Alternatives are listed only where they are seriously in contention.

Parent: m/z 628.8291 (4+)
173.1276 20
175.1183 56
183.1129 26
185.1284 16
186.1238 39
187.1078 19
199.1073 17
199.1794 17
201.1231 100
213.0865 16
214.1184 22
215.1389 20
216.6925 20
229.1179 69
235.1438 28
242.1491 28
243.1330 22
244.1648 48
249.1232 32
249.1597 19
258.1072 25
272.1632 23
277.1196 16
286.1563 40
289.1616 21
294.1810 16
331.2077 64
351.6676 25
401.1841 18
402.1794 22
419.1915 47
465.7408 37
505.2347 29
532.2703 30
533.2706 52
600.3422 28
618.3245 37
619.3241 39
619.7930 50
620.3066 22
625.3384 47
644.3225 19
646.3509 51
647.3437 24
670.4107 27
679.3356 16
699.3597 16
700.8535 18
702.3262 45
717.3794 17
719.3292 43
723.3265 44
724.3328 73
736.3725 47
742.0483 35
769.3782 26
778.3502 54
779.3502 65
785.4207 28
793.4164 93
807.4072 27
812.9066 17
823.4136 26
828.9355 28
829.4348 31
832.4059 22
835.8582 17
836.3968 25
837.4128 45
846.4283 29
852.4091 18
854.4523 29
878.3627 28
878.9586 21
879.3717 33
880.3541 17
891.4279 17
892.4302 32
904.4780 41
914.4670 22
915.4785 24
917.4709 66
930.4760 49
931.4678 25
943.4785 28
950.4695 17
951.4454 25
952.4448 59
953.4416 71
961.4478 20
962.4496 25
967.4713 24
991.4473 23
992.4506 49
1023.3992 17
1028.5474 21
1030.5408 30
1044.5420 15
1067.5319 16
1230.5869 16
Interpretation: TGLQEVEVK(cam)AAVYHHFISDGVR (low, 55%) / (cam)-TGLQEVEVKAAVYHHFISDGVR (very low, 5%) / TGLQE(cam)VEVKAAVYHHFISDGVR (very low, 5%)
The doubt is over which residue is modified.
Neutral mass: 2511.287 Da
What each peak is for the first candidate: y1 (175.1183), y3 (331.2077), y5 (533.2706), y6 (646.3509), y7 (793.4164), y8 (930.4760), y8 2+ (465.7408), y9 (1067.5319), y10 (1230.5869), y12 2+ (700.8535), y13 2+ (736.3725), y14 2+ (828.9355), y20 3+ (785.4207), b3 (272.1632), a3 (244.1648), y14 2+ isotope (829.4348)

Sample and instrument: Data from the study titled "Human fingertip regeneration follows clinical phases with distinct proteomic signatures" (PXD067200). Sample from Homo sapiens. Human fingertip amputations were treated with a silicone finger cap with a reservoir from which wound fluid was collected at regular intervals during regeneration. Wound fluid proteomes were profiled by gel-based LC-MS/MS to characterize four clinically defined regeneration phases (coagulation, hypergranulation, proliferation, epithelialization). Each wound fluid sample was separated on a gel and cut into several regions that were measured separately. Enzymatic digestion was performed using trypsin. Tandem mass spectra were obtained on Q Exactive HF.